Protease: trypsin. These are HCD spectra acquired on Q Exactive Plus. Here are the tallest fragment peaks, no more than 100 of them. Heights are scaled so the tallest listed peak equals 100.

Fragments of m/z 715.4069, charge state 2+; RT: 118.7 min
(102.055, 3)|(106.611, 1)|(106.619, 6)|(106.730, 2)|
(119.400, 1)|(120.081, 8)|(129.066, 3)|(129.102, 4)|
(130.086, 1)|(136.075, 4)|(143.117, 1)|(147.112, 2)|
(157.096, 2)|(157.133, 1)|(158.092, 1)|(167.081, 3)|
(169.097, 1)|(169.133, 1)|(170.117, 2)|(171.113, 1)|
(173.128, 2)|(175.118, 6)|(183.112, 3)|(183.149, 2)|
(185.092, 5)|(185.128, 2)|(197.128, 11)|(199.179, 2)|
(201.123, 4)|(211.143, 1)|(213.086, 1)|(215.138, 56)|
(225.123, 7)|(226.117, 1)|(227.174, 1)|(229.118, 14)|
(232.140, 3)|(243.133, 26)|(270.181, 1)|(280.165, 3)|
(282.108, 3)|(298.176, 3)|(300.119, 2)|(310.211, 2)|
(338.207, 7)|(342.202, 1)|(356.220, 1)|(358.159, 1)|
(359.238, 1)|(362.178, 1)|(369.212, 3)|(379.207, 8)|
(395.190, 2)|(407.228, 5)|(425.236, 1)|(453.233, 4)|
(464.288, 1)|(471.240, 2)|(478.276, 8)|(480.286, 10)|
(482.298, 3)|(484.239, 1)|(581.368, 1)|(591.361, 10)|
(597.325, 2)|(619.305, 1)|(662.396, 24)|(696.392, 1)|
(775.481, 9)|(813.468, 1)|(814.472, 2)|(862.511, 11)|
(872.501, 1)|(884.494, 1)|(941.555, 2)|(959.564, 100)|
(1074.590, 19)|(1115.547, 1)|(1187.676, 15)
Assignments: 175.118 y1 +R | 232.140 y2 +G | 379.207 y3 +F | 478.276 y4 +V | 591.361 y5 +L | 662.396 y6 +A | 775.481 y7 +I | 862.511 y8 +S | 959.564 y9 +P | 480.286 y9++ | 1074.590 y10 +D | 1187.676 y11 +L | 243.133 b2 +EI | 356.220 b3 +L | 471.240 b4 +D | 158.092 y1-NH3 | 362.178 y3-NH3 | 941.555 y9-H2O | 225.123 b2-H2O | 338.207 b3-H2O | 453.233 b4-H2O | 102.055 a1 | 215.138 a2 | 157.096 internal PS-CO | 157.133 internal IA-CO | 167.081 internal PS-H2O | 173.128 internal SI-CO | 183.112 internal SI-H2O | 185.092 internal PS | 185.128 internal IA | 199.179 internal IL-CO | 201.123 internal SI | 213.086 internal DP | 227.174 internal IL | 229.118 internal LD | 280.165 internal PSI-H2O | 282.108 internal DPS-H2O | 298.176 internal PSI | 300.119 internal DPS | 342.202 internal ILD | 369.212 internal PSIA | 482.298 internal PSIAL | 120.081 imm(F)
Sequence: EILDPSIALVFGR - 99%
Modifications: none
Mass error: +1.1 ppm
Bond coverage: 11 of 12
Neutral mass: 1428.799 Da